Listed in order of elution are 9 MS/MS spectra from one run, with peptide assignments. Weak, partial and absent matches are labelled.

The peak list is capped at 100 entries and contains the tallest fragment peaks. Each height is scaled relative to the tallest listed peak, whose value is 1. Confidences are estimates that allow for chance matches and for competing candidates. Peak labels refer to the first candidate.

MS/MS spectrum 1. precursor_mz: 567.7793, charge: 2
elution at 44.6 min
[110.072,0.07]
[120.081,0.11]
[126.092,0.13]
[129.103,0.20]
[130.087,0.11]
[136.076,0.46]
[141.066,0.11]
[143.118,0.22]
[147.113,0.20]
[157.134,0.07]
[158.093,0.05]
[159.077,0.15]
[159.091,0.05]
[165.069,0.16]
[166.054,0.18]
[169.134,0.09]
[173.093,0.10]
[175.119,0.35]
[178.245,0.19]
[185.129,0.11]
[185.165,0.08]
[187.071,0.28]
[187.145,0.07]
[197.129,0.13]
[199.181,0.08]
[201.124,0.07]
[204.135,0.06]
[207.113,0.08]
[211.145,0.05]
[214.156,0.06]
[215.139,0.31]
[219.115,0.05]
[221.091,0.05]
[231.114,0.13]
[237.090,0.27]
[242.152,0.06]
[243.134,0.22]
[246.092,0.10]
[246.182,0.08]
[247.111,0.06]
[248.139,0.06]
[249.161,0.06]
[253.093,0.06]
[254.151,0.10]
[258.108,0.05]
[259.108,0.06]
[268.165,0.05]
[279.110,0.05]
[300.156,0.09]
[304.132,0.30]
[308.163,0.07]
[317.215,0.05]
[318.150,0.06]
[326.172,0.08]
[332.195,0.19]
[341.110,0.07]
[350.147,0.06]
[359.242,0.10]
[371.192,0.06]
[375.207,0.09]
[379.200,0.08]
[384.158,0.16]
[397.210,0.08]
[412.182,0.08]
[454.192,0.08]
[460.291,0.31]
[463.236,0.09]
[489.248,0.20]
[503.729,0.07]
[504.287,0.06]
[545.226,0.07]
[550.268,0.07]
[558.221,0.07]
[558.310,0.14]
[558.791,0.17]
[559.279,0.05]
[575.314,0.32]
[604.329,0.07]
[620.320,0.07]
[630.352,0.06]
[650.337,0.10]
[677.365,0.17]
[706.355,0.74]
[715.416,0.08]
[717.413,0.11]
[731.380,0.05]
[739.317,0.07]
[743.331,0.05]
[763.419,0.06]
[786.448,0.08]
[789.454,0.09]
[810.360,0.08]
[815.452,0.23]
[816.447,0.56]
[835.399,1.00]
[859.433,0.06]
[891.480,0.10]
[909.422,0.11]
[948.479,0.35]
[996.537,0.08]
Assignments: {"175.119": "y1 +R", "359.242": "y3 +AI", "460.291": "y4 +T", "575.314": "y5 +D", "706.355": "y6 +M", "835.399": "y7 +E", "948.479": "y8 +I", "187.071": "b2 +GE", "300.156": "b3 +I", "158.093": "y1-NH3", "159.077": "a2"}
Sequence: GEIEMDTAIR
Match confidence: 99%
Also possible: none close
Precursor error: +4.7 ppm
Explained intensity: 28%
Order not fixed by the main ion series: G1-E2, A8-I9

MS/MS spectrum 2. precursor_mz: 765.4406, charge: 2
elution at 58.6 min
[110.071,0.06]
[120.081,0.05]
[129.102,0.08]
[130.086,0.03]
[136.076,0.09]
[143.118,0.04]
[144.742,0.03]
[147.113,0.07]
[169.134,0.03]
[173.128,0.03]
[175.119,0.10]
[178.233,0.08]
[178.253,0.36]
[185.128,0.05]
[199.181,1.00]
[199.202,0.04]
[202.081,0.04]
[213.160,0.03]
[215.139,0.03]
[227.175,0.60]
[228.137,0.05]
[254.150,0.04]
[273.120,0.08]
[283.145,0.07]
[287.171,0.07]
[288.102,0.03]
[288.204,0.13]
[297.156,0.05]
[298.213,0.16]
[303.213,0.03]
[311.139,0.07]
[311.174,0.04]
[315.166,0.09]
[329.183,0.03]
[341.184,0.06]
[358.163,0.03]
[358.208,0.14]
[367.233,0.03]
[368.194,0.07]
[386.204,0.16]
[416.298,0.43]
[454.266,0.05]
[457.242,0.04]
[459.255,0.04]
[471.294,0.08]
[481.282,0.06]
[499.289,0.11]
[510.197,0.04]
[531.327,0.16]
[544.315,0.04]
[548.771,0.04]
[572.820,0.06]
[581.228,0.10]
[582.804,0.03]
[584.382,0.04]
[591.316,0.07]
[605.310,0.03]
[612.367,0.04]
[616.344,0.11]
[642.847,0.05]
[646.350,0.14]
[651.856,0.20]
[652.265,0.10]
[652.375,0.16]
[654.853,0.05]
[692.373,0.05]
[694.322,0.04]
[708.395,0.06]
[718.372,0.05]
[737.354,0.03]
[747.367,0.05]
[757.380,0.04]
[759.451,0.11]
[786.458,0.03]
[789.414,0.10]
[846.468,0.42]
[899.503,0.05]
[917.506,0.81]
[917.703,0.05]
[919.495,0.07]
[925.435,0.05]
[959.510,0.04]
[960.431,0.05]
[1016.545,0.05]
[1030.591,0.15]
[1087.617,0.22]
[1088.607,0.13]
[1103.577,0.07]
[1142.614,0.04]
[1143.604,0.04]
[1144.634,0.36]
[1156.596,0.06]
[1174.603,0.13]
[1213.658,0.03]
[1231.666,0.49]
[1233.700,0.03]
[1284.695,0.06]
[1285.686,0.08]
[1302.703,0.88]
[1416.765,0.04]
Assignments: {"147.113": "y1 +K", "303.213": "y2 +R", "416.298": "y3 +L", "531.327": "y4 +D", "646.350": "y5 +D", "846.468": "y7 +SL", "917.506": "y8 +A", "459.255": "y8++", "1030.591": "y9 +I", "1087.617": "y10 +G", "544.315": "y10++", "1144.634": "y11 +G", "572.820": "y11++", "1231.666": "y12 +S", "616.344": "y12++", "1302.703": "y13 +A", "651.856": "y13++", "708.395": "y14++ +I", "227.175": "b2 +II", "298.213": "b3 +A", "499.289": "b6 +SGG", "612.367": "b7 +I", "129.102": "y1-H2O", "130.086": "y1-NH3", "899.503": "y8-H2O", "1213.658": "y12-H2O", "1284.695": "y13-H2O", "1285.686": "y13-NH3", "642.847": "y13-H2O++", "367.233": "b4-H2O", "481.282": "b6-H2O", "199.181": "a2", "471.294": "a6", "185.128": "internal IA", "202.081": "internal SGG", "273.120": "internal ASGG", "315.166": "internal SGGI", "329.183": "internal IASG"}
Sequence: IIASGGIASLDDLRK as its M+1 isotope
Match confidence: 99%
Also possible: none close
Explained intensity: 65%
Order not fixed by the main ion series: S9-L10

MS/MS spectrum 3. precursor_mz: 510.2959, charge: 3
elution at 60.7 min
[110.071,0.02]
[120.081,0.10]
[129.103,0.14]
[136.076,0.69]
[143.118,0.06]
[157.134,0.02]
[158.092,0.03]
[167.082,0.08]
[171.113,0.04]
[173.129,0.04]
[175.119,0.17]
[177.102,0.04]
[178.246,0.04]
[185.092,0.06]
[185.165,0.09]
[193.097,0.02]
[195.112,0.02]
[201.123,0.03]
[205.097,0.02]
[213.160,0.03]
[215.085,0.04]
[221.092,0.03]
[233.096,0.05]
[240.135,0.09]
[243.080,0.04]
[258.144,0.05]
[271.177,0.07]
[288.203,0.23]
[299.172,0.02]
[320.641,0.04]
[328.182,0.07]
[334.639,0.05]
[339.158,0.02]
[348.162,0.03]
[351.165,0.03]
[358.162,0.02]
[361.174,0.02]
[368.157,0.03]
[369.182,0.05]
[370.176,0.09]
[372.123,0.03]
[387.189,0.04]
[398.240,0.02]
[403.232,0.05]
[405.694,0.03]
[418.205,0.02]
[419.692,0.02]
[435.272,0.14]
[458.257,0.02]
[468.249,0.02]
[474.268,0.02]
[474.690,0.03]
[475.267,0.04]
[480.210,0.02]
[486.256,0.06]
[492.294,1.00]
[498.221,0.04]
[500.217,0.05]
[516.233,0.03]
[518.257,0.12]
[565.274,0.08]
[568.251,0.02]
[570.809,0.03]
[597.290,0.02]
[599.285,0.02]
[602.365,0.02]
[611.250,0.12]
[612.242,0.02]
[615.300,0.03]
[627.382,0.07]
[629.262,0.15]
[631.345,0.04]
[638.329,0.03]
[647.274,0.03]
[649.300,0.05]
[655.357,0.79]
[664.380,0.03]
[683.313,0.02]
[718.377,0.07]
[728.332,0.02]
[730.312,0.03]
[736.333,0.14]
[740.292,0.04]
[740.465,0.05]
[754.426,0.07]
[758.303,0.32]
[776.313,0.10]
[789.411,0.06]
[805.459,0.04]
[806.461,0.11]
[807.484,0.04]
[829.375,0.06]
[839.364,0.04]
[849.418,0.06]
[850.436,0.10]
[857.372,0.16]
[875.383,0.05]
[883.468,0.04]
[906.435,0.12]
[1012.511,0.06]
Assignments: {"175.119": "y1 +R", "288.203": "y2 +L", "403.232": "y3 +D", "518.257": "y4 +D", "631.345": "y5 +L", "718.377": "y6 +S", "789.411": "y7 +A", "627.382": "b7", "740.465": "b8 +I", "158.092": "y1-NH3", "271.177": "y2-NH3"}
Sequence: KIIASGGIASLDDLR
Match confidence: 90%
Also possible: none close
Precursor error: +2.5 ppm
Explained intensity: 12%
Order not fixed by the main ion series: K1-G7

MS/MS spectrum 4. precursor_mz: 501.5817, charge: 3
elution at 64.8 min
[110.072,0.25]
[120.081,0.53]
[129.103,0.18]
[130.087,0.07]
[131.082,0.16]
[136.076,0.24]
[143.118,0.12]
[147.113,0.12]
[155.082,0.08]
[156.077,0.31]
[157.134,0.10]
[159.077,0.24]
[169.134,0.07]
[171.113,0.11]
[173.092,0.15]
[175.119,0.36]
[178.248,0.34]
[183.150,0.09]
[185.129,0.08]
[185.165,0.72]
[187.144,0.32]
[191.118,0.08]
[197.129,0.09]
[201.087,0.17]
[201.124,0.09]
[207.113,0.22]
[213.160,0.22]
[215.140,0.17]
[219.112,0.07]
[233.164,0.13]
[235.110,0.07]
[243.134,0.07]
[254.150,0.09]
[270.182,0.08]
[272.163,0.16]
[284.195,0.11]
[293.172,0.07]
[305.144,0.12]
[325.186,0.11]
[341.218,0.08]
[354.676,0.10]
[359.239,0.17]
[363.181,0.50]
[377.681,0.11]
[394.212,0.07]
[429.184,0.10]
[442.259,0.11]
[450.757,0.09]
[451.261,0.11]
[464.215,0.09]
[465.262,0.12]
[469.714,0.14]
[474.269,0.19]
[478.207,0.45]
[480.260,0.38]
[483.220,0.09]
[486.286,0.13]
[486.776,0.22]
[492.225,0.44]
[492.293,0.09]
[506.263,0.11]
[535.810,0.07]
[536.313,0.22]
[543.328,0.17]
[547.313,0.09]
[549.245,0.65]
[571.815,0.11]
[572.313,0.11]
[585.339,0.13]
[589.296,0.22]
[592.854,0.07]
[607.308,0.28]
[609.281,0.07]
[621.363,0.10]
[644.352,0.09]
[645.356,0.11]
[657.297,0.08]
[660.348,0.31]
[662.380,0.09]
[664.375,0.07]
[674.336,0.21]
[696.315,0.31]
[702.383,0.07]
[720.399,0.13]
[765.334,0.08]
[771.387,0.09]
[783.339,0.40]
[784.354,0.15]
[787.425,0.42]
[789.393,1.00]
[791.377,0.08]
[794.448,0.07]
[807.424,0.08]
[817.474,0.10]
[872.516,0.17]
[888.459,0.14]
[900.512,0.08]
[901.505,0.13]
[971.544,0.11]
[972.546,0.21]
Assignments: {"175.119": "y1 +R", "363.181": "y3 +GM", "478.207": "y4 +D", "549.245": "y5 +A", "696.315": "y6 +F", "783.339": "y7 +S", "506.263": "b4", "607.308": "b5 +T", "720.399": "b6 +I", "807.424": "b7 +S", "765.334": "y7-H2O", "589.296": "b5-H2O", "702.383": "b6-H2O", "120.081": "Imm-F", "136.076": "Imm-Y"}
Sequence: KYDVTISFADGMR
Match confidence: 99%
Also possible: none close
Precursor error: -0.2 ppm
Explained intensity: 25%
Order not fixed by the main ion series: K1-V4, G11-M12

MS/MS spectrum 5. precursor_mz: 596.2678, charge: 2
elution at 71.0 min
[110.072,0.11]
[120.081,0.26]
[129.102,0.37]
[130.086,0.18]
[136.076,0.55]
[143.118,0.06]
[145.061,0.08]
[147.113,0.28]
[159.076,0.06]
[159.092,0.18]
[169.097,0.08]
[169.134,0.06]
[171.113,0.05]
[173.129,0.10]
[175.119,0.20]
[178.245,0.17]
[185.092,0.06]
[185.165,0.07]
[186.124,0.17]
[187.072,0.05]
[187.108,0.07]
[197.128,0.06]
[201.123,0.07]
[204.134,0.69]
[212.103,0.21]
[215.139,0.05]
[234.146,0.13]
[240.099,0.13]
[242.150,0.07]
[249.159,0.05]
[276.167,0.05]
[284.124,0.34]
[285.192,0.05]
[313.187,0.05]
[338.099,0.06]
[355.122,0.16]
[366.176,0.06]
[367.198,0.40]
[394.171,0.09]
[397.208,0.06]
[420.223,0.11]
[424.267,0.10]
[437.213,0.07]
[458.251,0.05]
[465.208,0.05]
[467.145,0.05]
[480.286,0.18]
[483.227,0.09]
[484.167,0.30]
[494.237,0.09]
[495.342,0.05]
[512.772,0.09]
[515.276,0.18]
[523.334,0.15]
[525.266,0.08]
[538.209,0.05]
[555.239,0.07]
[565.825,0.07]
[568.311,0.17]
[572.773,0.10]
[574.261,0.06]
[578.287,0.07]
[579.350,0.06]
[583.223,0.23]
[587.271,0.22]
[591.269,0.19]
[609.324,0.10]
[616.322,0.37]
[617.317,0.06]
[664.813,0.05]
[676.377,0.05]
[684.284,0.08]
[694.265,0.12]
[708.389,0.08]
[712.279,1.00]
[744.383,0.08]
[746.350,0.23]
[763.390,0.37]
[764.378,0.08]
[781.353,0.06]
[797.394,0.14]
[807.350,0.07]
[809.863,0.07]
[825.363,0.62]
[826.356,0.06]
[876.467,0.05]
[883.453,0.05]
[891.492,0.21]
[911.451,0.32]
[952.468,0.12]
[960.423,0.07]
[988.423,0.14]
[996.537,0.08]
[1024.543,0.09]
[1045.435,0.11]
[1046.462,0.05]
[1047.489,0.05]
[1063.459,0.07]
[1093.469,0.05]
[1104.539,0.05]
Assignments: {"147.113": "y1 +K", "234.146": "y2 +S", "420.223": "y3 +W", "746.350": "y5 +YY", "1046.462": "y8 +GGW", "145.061": "b2 +SG", "129.102": "y1-H2O", "130.086": "y1-NH3", "136.076": "Imm-Y", "159.092": "Imm-W"}
Sequence: SGGGWYYWSK as its M+1 isotope
Match confidence: 70%
Also possible: none close

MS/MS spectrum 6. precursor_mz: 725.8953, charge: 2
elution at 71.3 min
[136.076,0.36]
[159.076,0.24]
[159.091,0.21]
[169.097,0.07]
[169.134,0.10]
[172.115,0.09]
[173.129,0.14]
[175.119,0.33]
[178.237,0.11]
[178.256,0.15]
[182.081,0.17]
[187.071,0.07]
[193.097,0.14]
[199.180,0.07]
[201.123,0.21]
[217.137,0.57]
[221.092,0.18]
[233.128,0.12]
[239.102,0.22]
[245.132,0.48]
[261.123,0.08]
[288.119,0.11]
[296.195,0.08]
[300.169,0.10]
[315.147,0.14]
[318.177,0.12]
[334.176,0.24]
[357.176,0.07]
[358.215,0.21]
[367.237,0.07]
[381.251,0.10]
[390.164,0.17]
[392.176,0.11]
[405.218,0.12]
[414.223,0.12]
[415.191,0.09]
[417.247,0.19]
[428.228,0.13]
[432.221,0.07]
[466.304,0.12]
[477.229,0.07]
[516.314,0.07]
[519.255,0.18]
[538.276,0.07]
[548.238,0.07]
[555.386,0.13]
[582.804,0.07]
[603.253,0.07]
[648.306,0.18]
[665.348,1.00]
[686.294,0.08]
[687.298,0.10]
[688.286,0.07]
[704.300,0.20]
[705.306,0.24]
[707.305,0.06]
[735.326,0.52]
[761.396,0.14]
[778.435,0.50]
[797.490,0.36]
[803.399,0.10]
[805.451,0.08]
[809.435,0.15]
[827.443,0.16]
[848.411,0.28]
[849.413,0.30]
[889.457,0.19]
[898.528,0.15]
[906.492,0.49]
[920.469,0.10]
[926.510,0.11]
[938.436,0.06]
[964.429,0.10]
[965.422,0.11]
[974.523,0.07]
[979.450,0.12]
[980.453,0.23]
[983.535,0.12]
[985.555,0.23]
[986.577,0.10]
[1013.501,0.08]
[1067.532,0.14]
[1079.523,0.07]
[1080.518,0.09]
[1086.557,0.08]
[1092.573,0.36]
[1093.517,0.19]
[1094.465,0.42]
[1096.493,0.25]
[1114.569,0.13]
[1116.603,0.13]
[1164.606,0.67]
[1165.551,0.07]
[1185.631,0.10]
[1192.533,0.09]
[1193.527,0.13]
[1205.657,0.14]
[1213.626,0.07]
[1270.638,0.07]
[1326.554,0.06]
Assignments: {"175.119": "y1 +R", "665.348": "y5", "778.435": "y6 +L", "906.492": "y7 +Q", "1092.573": "y8 +W", "1205.657": "y9 +L", "245.132": "b2 +ML", "358.215": "b3 +L", "889.457": "y7-NH3", "538.276": "y8-NH3++", "217.137": "a2", "428.228": "internal LWQ", "159.091": "Imm-W"}
Sequence: MLLWQLPQQHR as its M+1 isotope
Match confidence: 99%
Also possible: none close
Explained intensity: 27%
Order not fixed by the main ion series: M1-L2, P7-H10

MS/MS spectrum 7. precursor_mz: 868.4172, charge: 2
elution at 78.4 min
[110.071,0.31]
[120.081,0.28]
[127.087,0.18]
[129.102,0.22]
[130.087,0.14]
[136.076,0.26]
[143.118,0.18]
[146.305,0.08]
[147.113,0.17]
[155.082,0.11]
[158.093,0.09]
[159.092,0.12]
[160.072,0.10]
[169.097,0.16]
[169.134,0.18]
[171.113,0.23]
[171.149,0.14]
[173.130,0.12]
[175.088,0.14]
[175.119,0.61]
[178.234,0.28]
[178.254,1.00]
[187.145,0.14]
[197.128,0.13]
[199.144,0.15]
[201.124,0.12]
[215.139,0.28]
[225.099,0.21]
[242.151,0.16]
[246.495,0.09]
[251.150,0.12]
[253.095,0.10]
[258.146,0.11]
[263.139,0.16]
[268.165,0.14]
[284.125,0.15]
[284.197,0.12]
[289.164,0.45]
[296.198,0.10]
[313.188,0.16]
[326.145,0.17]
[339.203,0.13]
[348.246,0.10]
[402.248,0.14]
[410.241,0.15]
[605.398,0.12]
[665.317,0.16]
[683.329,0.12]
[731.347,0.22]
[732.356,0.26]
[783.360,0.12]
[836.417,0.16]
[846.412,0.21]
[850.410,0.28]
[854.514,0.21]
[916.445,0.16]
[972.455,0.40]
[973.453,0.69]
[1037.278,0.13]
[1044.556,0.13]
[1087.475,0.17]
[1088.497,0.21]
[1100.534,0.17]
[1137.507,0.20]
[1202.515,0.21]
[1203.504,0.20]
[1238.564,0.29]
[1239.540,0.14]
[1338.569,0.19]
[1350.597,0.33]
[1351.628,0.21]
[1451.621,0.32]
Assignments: {"175.119": "y1 +R", "731.347": "y6", "972.455": "y9 +GPS", "1087.475": "y10 +D", "1202.515": "y11 +D", "171.113": "b2 +VA", "284.197": "b3 +I", "916.445": "b9", "1100.534": "b11 +SP", "158.093": "y1-NH3", "143.118": "a2", "120.081": "Imm-F", "159.092": "Imm-W", "732.356": "y6 M+1", "973.453": "y9 M+1"}
Sequence: VAITFDDGPSPGWTDR as its M+2 isotope
Match confidence: 99%
Also possible: none close
Explained intensity: 27%
Order not fixed by the main ion series: V1-A2, T4-F5, G8-P9, G12-D15

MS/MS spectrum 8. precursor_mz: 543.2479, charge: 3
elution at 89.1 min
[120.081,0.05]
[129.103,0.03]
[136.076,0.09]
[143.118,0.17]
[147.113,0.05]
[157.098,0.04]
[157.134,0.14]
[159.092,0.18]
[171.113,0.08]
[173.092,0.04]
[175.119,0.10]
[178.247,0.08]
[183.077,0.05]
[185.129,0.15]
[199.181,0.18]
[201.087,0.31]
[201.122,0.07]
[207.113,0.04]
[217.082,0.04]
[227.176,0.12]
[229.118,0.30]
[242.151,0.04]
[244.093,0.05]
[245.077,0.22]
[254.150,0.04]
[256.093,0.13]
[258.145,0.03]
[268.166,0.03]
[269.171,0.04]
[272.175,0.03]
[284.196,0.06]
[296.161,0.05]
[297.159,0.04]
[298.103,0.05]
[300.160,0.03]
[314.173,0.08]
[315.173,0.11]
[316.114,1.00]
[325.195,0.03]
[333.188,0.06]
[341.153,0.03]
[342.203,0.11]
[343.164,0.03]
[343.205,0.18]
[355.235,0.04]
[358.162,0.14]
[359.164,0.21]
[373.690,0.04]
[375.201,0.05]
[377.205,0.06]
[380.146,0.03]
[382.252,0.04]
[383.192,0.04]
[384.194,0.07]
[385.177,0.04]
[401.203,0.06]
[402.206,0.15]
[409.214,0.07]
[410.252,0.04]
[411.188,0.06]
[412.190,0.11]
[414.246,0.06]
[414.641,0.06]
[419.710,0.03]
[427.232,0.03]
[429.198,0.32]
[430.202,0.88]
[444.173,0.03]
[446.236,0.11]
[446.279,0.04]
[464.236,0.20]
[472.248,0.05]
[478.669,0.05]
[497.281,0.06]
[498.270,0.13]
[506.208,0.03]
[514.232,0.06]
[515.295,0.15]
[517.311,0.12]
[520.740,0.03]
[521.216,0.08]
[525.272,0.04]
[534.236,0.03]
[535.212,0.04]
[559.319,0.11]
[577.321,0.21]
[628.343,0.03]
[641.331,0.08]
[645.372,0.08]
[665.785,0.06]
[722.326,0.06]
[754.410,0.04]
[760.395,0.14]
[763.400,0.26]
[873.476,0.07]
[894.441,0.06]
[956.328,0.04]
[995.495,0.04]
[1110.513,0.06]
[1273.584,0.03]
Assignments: no assignments
Sequence: not identified

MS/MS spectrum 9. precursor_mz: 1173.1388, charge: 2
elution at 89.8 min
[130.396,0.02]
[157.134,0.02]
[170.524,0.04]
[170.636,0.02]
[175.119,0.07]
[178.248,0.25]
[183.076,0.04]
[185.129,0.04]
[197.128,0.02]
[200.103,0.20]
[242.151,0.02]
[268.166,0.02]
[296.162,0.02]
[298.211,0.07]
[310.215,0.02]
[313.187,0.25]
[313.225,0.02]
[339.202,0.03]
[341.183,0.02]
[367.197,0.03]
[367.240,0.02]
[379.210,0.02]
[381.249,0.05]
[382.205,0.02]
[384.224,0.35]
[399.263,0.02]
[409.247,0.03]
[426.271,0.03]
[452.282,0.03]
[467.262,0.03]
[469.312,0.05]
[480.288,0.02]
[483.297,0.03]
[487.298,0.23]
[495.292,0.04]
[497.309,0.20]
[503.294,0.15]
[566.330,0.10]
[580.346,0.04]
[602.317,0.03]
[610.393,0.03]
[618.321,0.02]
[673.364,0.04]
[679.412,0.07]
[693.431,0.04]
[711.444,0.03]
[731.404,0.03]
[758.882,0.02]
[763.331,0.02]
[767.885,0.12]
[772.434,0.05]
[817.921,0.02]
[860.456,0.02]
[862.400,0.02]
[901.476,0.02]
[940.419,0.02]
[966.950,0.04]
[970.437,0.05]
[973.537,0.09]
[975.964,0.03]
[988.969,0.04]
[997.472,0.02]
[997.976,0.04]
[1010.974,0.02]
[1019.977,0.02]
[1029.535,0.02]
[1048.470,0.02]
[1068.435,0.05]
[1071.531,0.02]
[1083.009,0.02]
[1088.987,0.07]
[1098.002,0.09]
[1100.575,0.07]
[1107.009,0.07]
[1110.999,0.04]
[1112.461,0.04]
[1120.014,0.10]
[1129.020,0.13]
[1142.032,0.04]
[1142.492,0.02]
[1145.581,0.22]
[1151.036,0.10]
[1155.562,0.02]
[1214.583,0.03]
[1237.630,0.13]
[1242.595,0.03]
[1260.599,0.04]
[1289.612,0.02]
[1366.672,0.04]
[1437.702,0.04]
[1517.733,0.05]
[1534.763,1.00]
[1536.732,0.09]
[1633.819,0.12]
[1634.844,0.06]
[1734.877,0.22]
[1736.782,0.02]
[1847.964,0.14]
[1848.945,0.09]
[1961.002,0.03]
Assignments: {"175.119": "y1 +R", "487.298": "y4 +QLA", "673.364": "y6 +AD", "772.434": "y7 +V", "901.476": "y8 +E", "1029.535": "y9 +Q", "1100.575": "y10 +A", "1237.630": "y11 +H", "1366.672": "y12 +E", "1437.702": "y13 +A", "1534.763": "y14 +P", "767.885": "y14++", "1633.819": "y15 +V", "1734.877": "y16 +T", "1847.964": "y17 +I", "200.103": "b2 +AQ", "313.187": "b3 +I", "384.224": "b4 +A", "497.309": "b5 +I", "610.393": "b6 +I", "711.444": "b7 +T", "1517.733": "y14-NH3", "758.882": "y14-H2O++", "183.076": "b2-NH3", "296.162": "b3-NH3", "367.197": "b4-NH3", "693.431": "b7-H2O", "469.312": "a5", "157.134": "internal IA-CO", "185.129": "internal IA", "197.128": "internal VP", "242.151": "internal QI", "268.166": "internal VPA", "298.211": "internal IAI", "399.263": "internal AIIT", "426.271": "internal QIAI"}
Sequence: AQIAIITVPAEHAQEVADQLAR as its M+1 isotope
Match confidence: 99%
Also possible: none close
Explained intensity: 56%
Order not fixed by the main ion series: A1-Q2, A17-D18, Q19-A21

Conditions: Species: Moorella thermoacetica ATCC 39073. Experimental condition: strain: ATCC 39073. Digestion protease: trypsin. Instrument: Orbitrap Fusion Lumos, HCD.